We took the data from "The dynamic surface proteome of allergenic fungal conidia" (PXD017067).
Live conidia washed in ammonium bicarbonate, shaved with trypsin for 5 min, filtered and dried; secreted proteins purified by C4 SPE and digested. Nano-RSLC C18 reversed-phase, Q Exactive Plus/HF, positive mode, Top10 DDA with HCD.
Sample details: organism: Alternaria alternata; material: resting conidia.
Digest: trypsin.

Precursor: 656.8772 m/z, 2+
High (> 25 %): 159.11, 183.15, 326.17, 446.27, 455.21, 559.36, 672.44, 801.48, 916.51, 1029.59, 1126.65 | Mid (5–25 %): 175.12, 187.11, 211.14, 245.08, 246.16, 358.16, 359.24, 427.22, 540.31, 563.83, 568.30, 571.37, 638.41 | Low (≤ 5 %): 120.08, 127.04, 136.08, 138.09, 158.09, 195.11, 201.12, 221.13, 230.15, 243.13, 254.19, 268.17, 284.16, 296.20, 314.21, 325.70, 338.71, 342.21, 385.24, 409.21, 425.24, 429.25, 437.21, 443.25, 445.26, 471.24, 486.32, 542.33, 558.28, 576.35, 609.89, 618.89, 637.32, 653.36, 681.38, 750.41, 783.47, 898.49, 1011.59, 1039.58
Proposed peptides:
- SVPLDEIISIAR - near certain, 99%
Modified residues: none; Chemical formula: C58H101N15O19; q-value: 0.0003; Protein: 60S ribosomal protein L12 (AA0117_g1226, A0A177DYG5); Stretches of unproven order: S1-V2
Ions assigned: 158.09 = y1-NH3, 159.11 = a2, 175.12 = y1, 183.15 = int PL-CO, 187.11 = b2, 201.12 = int IS, 211.14 = int PL, 243.13 = int EI, 245.08 = int DE, 246.16 = y2, 284.16 = b3, 296.20 = int IIS-H2O, 314.21 = int IIS, 326.17 = int PLD, 342.21 = y3-NH3, 358.16 = int LDE, 359.24 = y3, 425.24 = int VPLD, 429.25 = y4-NH3, 443.25 = int EIIS, 446.27 = y4, 455.21 = int PLDE, 471.24 = int LDEI, 542.33 = y5-NH3, 559.36 = y5, 563.83 = y10²⁺, 568.30 = int PLDEI, 672.44 = y6, 681.38 = int PLDEII, 783.47 = y7-H2O, 801.48 = y7, 898.49 = y8-H2O, 916.51 = y8, 1011.59 = y9-H2O, 1029.59 = y9, 1126.65 = y10